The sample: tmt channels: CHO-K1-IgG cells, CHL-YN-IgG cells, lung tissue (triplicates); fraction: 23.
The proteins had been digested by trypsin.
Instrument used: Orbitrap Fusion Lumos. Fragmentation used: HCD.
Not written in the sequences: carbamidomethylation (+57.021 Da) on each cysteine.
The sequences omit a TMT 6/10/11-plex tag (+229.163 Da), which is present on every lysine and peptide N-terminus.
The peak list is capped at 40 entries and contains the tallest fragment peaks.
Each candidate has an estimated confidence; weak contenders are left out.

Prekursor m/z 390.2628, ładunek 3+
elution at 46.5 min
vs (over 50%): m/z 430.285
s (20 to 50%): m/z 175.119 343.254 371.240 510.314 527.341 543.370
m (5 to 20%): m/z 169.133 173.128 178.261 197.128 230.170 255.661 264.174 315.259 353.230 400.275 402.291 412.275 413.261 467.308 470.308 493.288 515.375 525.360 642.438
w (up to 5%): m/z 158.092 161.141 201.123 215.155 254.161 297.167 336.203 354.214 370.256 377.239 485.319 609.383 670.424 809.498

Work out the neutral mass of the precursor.
(m/z − 1.00728) × 3 = 1167.767 Da.

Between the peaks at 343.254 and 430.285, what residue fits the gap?
With a residue mass of 87.032, serine (S) matches the gap of 87.031.

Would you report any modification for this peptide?
No modifications to list.

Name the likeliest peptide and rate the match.
LSIVPVRR
P(correct): 99%
Other possibilities: n/a

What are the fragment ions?
- y1-NH3, 158.092
- int. VP-CO, 169.133
- int. SI-CO, 173.128
- y1, 175.119
- int. VP, 197.128
- int. SI, 201.123
- cleaved tag, 230.170
- y4-NH3++, 255.661
- y4++, 264.174
- a1, 315.259
- b1, 343.254
- int. PVR, 353.230
- a2, 402.291
- b2-H2O, 412.275
- y3-NH3, 413.261
- b2, 430.285
- y4-NH3, 510.314
- a3, 515.375
- b3-H2O, 525.360
- y4, 527.341
- b3, 543.370
- y5-NH3, 609.383
- b4, 642.438
- y7-NH3, 809.498

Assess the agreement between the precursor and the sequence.
The calculated m/z is 390.2624, so the error is +0.9 ppm.

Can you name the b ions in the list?
b1, b2, b3 and b4.

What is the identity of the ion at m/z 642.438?
m/z 642.438 = b4; the first 4 residues (LSIV), charge 1+.